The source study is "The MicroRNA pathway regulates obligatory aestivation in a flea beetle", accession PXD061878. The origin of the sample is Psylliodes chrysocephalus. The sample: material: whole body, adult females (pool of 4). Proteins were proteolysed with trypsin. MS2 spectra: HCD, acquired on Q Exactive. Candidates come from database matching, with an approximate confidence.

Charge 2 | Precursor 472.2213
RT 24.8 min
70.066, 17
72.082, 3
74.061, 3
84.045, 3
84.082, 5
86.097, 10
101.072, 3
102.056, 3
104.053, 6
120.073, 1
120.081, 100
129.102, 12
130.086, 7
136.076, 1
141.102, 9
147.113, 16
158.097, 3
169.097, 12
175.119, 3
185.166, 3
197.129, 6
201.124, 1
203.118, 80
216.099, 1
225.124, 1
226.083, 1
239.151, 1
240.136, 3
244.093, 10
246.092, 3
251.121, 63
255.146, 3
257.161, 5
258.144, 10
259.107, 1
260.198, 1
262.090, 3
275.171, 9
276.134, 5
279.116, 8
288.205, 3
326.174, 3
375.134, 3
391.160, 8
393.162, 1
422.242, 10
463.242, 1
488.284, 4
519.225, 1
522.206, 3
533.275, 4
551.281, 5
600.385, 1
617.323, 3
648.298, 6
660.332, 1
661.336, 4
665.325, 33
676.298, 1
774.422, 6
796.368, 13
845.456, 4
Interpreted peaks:
imm. E-H2O 84.045
imm. K-NH3 84.082
imm. Q 101.072
imm. E 102.056
imm. M 104.053
imm. F 120.081
y1-H2O 129.102
y1-NH3 130.086
y1 147.113
NE-CO internal 216.099
NE-H2O internal 226.083
NE internal 244.093
MN internal 246.092
a2 251.121
y2-H2O 257.161
y2-NH3 258.144
y2 275.171
FQ internal 276.134
b2 279.116
MNE internal 375.134
NEF internal 391.160
b3 393.162
y3 422.242
b4 522.206
y4-H2O 533.275
y4 551.281
y5-NH3 648.298
y5 665.325
y6 796.368
Proposed sequence: FMNEFQK - 0.99
Mods: none
Formula: C43H62N10O12S
Precursor error: +1.2 ppm
Matched intensity: 65%
Backbone bonds with an ion: 6 of 6
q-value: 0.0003
Observed mass: 942.428 Da
Order taken from the database: none